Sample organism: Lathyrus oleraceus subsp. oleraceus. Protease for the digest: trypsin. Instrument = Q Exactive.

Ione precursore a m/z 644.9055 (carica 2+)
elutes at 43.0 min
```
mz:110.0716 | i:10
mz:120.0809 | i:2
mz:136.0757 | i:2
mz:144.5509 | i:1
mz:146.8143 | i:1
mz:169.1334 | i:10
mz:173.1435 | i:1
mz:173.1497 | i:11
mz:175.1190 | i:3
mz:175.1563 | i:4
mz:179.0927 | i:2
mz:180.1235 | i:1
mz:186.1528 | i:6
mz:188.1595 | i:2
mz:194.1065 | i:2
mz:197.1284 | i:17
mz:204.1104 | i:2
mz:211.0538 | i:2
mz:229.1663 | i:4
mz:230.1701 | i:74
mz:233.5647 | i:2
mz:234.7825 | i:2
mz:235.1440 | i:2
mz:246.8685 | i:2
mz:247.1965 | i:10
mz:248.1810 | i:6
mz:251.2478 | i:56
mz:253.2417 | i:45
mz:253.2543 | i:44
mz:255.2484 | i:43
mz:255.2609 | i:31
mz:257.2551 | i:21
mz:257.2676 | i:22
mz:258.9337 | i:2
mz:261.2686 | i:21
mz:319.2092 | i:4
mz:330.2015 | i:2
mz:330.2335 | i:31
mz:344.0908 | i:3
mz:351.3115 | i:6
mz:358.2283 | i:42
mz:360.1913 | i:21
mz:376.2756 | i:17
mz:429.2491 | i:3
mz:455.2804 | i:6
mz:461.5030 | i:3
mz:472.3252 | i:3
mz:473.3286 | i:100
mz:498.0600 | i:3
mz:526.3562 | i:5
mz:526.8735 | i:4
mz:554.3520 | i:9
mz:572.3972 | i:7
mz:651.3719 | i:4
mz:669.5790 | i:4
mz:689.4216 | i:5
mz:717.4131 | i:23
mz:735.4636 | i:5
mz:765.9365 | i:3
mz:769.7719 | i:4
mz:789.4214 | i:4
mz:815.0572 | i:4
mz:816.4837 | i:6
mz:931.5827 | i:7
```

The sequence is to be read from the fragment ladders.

The precursor appears at m/z 644.9055 with charge 2+; its neutral mass is 1287.796 Da.

For the y series, read from the C-terminus and start from water plus a proton (19.018):
y1 376.2756: +357.2578 = K(+229.16)
y2 473.3286: +97.0530 = P
y3 572.3972: +99.0686 = V
y4 735.4636: +163.0664 = Y
y6 931.5827: +196.1191 = a gap (could be P + V, in either order)
What is left from the last y ion to MH+: 357.22 = Q with the terminal +229.16

The b series is read from the N-terminus and starts from a proton (1.007):
b1 358.2283: +357.2210 = Q with the terminal +229.16
b2 455.2804: +97.0521 = P
b3 554.3520: +99.0716 = V
b4 717.4131: +163.0611 = Y
b5 816.4837: +99.0706 = V
End of the b ladder to MH+ - H2O: 454.31 = a gap (could be K(+229.16) + P, in either order)

Sequence matched: (tmt)-QPVYVPK(tmt) (theoretical mass 1287.796 Da).

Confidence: confident, 99%
Peak identities: 136.08 imm Y | 230.17 tag ion | 330.23 a1 | 358.23 b1 | 360.19 PVY internal | 376.28 y1 | 455.28 b2 | 473.33 y2 | 526.36 a3 | 554.35 b3 | 572.40 y3 | 689.42 a4 | 717.41 b4 | 735.46 y4 | 816.48 b5 | 931.58 y6